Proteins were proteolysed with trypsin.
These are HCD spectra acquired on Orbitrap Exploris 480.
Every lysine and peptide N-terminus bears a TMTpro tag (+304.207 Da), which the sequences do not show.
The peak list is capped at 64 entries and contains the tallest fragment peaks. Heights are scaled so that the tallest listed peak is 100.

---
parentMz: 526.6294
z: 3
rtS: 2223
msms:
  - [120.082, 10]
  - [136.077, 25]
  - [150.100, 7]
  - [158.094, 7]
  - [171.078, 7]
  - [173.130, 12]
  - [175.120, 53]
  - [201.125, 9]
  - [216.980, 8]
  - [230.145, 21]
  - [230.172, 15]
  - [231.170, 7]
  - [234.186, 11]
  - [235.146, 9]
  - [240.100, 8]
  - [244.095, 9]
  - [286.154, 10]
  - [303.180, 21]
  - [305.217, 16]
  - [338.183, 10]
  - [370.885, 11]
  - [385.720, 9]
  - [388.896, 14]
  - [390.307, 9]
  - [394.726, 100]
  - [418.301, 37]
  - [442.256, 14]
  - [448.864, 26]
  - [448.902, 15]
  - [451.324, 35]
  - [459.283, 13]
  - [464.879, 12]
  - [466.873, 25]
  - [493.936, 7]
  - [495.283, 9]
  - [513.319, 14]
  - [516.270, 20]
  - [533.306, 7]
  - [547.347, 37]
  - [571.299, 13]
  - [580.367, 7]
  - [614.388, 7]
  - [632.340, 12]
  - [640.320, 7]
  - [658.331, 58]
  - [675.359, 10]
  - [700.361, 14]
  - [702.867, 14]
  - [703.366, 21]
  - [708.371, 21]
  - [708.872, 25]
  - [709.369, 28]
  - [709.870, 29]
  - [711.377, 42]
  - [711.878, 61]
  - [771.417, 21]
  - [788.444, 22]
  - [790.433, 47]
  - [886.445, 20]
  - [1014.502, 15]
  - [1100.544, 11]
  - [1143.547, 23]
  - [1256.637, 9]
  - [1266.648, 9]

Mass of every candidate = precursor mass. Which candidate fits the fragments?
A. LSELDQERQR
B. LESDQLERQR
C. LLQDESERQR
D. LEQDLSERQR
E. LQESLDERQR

Best fit: D

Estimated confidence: 99%
Fragment matches: 158.094: y1-NH3, 173.130: int(LS-CO), 175.120: y1, 201.125: int(LS), 230.145: y3++, 244.095: int(QD), 286.154: y2-NH3, 303.180: y2, 305.217: tag ion, 338.183: y5++, 385.720: y6-H2O++, 390.307: a1, 394.726: y6++, 418.301: b1, 442.256: y3-NH3, 459.283: y3, 516.270: y8++, 547.347: b2, 571.299: y4-NH3, 658.331: y5-NH3, 675.359: y5, 771.417: y6-NH3, 788.444: y6, 790.433: b4, 886.445: y7-NH3, 1014.502: y8-NH3, 1143.547: y9-NH3